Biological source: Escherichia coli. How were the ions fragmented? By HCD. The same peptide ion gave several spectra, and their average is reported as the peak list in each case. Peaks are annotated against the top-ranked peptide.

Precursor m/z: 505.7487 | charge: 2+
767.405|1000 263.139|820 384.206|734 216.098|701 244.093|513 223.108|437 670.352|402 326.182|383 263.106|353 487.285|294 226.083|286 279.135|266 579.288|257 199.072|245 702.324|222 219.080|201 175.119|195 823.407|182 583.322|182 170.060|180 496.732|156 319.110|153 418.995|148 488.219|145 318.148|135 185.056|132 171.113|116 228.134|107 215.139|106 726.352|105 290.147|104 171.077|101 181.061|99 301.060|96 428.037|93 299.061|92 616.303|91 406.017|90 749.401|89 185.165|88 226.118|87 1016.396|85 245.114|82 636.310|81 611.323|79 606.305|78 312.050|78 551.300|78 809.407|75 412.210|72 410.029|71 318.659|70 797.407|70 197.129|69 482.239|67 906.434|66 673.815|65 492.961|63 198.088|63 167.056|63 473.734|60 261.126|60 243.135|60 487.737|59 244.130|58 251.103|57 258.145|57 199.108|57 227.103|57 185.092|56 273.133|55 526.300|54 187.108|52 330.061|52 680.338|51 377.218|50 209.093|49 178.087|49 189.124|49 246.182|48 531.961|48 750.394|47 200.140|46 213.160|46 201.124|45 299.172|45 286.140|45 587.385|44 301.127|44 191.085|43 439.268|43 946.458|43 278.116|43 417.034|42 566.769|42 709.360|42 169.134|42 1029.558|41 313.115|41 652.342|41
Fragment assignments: 171.113 = y2-H2O; 189.124 = y2; 216.098 = a2; 226.083 = b2-H2O; 244.093 = b2; 258.145 = int(GSL); 326.182 = y3; 384.206 = y8++; 439.268 = y4; 526.300 = y5; 579.288 = int(PSGSLH); 583.322 = y6; 652.342 = y7-H2O; 670.352 = y7; 749.401 = y8-H2O; 750.394 = y8-H2O iso1; 767.405 = y8
Candidate sequences:
- NEPSGSLHGL	almost certain
Mods: none; Molecular formula: C42H67N13O16; Source protein: Threonine--tRNA ligase (thrS, P0A8M3); Position in protein: 364-373